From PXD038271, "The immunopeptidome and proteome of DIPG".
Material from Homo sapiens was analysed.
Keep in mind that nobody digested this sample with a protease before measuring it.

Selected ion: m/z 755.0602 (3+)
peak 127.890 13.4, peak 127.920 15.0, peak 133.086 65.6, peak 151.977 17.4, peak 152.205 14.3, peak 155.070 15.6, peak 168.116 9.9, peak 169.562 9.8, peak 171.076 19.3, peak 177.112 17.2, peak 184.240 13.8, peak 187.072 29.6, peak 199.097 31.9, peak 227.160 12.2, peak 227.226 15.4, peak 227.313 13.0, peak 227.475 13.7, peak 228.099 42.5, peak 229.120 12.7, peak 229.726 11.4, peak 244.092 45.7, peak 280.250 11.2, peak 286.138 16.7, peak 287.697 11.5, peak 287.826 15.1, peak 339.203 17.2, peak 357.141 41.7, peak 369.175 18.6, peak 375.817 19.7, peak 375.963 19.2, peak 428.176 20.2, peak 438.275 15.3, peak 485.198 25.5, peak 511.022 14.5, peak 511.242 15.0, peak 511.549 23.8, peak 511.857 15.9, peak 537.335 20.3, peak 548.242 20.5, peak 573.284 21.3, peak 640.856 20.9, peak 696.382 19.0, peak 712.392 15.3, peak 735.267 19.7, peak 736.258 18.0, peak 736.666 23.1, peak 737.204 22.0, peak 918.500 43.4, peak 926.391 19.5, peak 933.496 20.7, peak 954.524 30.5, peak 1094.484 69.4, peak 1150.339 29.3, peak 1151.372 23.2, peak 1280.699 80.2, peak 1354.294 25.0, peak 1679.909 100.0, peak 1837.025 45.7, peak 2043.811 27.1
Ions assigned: 933.496 = y8; 1280.699 = y11 +PHL; 640.856 = y11++; 1679.909 = y15; 918.500 = y17++ +GV; 171.076 = b2 +[Acetyl]-AG; 228.099 = b3 +G; 357.141 = b4 +E; 428.176 = b5 +A; 485.198 = b6 +G; 244.092 = int. GGE
Best match: [Acetyl]-AGGEAGVTLGQPHLSRQDLTTL
Certainty: strong, 90%
Chemical formula: C96H159N29O34
Calculated monoisotopic mass: 2262.1604 Da
Mass error: -0.7 ppm
Matched intensity: 32%
Bond coverage: 8 of 21
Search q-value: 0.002
Observed mass: 2262.159 Da